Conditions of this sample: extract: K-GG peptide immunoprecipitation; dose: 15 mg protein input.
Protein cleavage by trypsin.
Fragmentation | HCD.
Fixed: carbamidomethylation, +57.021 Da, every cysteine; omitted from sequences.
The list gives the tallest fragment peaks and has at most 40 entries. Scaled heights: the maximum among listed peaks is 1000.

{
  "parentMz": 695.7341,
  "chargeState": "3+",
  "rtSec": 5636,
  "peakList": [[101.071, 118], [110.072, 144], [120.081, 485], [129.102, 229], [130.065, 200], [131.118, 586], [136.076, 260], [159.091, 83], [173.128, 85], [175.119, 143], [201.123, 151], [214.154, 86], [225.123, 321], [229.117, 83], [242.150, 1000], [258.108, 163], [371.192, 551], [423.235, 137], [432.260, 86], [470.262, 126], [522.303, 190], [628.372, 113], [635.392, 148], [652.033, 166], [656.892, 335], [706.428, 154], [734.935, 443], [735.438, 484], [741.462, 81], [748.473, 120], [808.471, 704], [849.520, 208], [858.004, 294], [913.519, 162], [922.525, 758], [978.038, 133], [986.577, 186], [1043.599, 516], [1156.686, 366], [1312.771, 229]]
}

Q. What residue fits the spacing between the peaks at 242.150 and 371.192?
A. The residue matching the gap of 129.042 is glutamate (E), residue mass 129.043.

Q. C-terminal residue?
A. Arginine [R].

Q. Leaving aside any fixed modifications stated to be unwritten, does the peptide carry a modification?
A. None.

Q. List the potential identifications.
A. LQEVFGVGVLGHTILVFTR [0.99]

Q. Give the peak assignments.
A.
242.150	b2
922.525	y17^2
808.471	y15^2
371.192	b3
1043.599	y9
120.081	immonium F
735.438	y14^2 iso1
734.935	y14^2
1156.686	y10
656.892	y12^2
225.123	b2-NH3
858.004	y16^2
1312.771	y12
849.520	y7
522.303	y4
986.577	y8
258.108	internal-QE
913.519	y17-H2O^2
706.428	y13^2
201.123	internal-EV-CO
635.392	y5
110.072	immonium H
175.119	y1
423.235	y3
978.038	y18-NH3^2
470.262	b4
748.473	y6
101.071	immonium Q
214.154	a2
229.117	internal-EV

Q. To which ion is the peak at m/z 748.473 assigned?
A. Peak m/z 748.473 -> y6: the last 6 residues (ILVFTR), charge 1+.